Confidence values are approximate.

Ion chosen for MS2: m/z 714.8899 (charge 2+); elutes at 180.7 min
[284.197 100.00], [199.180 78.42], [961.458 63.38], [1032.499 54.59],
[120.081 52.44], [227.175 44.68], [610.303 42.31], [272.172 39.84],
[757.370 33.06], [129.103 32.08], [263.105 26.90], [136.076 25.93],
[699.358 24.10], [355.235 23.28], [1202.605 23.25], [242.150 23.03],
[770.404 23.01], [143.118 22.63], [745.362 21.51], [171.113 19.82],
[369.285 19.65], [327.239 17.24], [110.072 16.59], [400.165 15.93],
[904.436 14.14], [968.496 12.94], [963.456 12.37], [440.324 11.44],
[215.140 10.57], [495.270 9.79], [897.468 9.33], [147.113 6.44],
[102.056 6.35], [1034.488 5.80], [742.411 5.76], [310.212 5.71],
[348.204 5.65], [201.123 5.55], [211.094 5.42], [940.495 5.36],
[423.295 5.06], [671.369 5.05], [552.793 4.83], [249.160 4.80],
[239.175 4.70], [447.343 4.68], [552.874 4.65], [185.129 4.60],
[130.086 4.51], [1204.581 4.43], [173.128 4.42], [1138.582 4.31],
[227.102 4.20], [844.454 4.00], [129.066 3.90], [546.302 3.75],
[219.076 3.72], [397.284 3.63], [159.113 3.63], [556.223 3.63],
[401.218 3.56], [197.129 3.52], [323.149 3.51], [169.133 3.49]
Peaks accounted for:
102.056 y1-CH4SO
110.072 imm. H
120.081 imm. F
129.066 internal AG
143.118 internal LG-CO
171.113 internal LG
185.129 internal LA
199.180 a2
227.175 b2
242.150 internal GLA
263.105 y2
284.197 b3
348.204 internal PLH
355.235 internal LGLA
369.285 a4
397.284 b4
400.165 y3
495.270 internal FPLH
546.302 y5-CH4SO
610.303 y5
757.370 y6
897.468 y8-CH4SO
904.436 y7
961.458 y8
968.496 y9-CH4SO
1032.499 y9
1202.605 y11
Sequence: LLGLAGFFPLHPM[Oxidation] - 70%; alternatively LLGLAGFFPLHP[Oxidation]M - 25%
Too few site-determining ions to place the modification firmly.
Measured neutral mass: 1427.765 Da

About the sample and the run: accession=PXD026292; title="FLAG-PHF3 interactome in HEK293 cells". Species sampled: Homo sapiens. Sample conditions: strain: HEK293T; material: cells (anti-FLAG immunoprecipitate); treatment: empty vector control; time: 48 h after transfection; extract: glycine eluate, trypsin digest. Peptides were produced with trypsin as the protease. Which instrument and fragmentation? Q Exactive and HCD.